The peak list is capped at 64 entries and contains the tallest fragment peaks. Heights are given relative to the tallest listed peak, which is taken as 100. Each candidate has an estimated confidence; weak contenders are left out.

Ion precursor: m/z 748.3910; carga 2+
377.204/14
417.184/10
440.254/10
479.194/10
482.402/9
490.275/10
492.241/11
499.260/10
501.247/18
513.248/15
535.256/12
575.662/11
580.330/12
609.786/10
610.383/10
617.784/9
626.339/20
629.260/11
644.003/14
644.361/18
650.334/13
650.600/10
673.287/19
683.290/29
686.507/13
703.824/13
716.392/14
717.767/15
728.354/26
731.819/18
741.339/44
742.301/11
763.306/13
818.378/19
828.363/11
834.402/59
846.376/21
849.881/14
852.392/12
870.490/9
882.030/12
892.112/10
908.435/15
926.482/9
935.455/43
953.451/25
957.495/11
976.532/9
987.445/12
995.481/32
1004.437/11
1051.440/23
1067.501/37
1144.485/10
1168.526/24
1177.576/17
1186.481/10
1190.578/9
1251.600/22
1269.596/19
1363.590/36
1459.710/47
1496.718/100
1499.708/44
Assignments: 644.361 b6; 650.334 y6; 834.402 y7-H2O; 935.455 y8-H2O; 953.451 y8; 1067.501 y9; 1269.596 y11
Possible peptides:
* ILTTNTW[Oxidation]SSELSK [90%]
Formula: C65H106N16O24
Calculated mass: 1494.7566 Da
Matched intensity: 18%
Backbone bonds with an ion: 5 of 12
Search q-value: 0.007
From protein: UDP-glucose 6-dehydrogenase (UGDH, O60701)
Protein positions: 208-220
Precursor neutral mass: 1494.767 Da
Order taken from the database: S8-K13

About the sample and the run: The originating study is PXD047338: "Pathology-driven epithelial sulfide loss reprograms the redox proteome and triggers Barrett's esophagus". Biological source: Homo sapiens. The sample: material: esophageal biopsy. Proteolysis was carried out with trypsin. Instrument | timsTOF Pro 2.